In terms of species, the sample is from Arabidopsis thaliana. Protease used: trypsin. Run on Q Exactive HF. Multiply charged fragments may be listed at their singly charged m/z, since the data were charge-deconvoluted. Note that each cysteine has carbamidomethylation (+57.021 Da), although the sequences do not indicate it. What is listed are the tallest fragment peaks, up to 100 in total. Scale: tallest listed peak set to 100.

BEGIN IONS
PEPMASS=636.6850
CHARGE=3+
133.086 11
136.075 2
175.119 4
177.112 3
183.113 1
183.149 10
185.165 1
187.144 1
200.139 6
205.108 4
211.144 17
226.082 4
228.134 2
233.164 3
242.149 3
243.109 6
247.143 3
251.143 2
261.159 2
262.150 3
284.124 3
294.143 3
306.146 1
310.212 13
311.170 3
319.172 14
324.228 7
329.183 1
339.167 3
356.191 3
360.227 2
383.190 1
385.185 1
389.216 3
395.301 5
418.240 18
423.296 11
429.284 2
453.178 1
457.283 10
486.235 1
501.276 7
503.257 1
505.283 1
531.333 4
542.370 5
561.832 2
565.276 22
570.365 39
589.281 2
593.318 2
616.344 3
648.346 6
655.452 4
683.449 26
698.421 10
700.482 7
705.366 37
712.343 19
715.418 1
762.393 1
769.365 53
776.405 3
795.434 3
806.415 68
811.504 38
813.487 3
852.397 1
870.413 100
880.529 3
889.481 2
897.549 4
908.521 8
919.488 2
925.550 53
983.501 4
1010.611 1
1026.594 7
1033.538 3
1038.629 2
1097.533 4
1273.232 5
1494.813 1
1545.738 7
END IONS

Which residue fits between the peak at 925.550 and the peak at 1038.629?
The difference is 113.079, which corresponds to leucine or isoleucine (L/I), residue mass 113.084.

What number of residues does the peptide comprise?
A total of 17 residues.

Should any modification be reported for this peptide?
Yes. Modification entry: oxidation on M13.

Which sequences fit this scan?
IPLVFLQNITGFM(ox)VGSR
Certainty: 0.99

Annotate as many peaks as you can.
y1: 175.119
a2: 183.149
NI-CO internal: 200.139
b2: 211.144
NI internal: 228.134
FL-CO internal: 233.164
LQ internal: 242.149
QN internal: 243.109
VF internal: 247.143
FL internal: 261.159
y2: 262.150
TGF internal: 306.146
PLV internal: 310.212
NIT-H2O internal: 311.170
y3: 319.172
b3: 324.228
NIT internal: 329.183
LQN internal: 356.191
LVF internal: 360.227
y7 2+: 385.185
FLQ internal: 389.216
a4: 395.301
y4: 418.240
b4: 423.296
TGFM(ox) internal: 453.178
PLVF internal: 457.283
y5-CH4SO: 501.276
FLQN internal: 503.257
a5: 542.370
y5: 565.276
b5: 570.365
y6-CH4SO: 648.346
a6: 655.452
b6: 683.449
PLVFLQ internal: 698.421
y7-CH4SO: 705.366
y6: 712.343
y7: 769.365
y8-CH4SO: 806.415
b7: 811.504
y8-H2O: 852.397
y8: 870.413
a8: 897.549
b8-NH3: 908.521
b8: 925.550
y9: 983.501
y10-CH4SO: 1033.538
b9: 1038.629
y10: 1097.533

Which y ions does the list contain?
y1, y2, y3, y4, y5, y6, y7, y8, y9 and y10.

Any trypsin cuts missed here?
No missed sites.

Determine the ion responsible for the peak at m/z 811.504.
Ion b7 is the peak at m/z 811.504: the first 7 residues (IPLVFLQ), charge 1+.

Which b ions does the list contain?
b2, b3, b4, b5, b6, b7, b8 and b9.